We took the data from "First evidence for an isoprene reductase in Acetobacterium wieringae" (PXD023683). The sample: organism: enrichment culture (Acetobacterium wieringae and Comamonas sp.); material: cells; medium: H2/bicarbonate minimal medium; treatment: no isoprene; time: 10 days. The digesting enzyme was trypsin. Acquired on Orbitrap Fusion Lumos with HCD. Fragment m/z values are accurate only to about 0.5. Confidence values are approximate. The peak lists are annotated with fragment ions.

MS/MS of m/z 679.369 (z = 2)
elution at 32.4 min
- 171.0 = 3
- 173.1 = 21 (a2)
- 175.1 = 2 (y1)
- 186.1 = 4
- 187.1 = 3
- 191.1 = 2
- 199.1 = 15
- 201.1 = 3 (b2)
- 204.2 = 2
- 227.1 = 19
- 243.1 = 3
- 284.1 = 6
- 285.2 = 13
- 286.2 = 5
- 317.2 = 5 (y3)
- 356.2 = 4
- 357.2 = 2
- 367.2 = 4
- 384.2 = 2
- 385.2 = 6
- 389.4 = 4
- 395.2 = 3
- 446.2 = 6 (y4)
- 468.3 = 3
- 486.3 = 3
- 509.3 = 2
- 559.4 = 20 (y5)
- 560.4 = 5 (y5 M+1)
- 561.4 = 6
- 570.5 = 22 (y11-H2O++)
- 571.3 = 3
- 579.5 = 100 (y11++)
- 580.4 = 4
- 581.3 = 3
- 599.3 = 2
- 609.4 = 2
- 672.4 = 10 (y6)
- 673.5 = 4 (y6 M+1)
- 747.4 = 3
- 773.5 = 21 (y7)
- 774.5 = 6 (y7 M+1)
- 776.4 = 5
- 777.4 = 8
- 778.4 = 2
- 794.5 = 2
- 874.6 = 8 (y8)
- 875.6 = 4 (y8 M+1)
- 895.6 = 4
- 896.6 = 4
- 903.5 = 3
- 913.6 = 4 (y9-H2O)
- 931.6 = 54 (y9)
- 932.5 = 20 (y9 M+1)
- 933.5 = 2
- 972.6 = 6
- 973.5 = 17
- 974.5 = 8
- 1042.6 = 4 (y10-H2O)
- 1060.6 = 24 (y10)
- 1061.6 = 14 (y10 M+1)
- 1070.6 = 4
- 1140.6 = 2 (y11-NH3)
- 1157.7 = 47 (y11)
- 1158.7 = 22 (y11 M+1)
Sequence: TVPEGTTILEAAR
How sure: 99%
Mods: none
Theoretical neutral mass: 1356.7249 Da
Matched intensity: 68%
Backbone bonds with an ion: 10 of 12
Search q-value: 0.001
Measured neutral mass: 1356.723 Da
Peptide ends: one end was not made by the enzyme
Residues the ladder does not order: T1-V2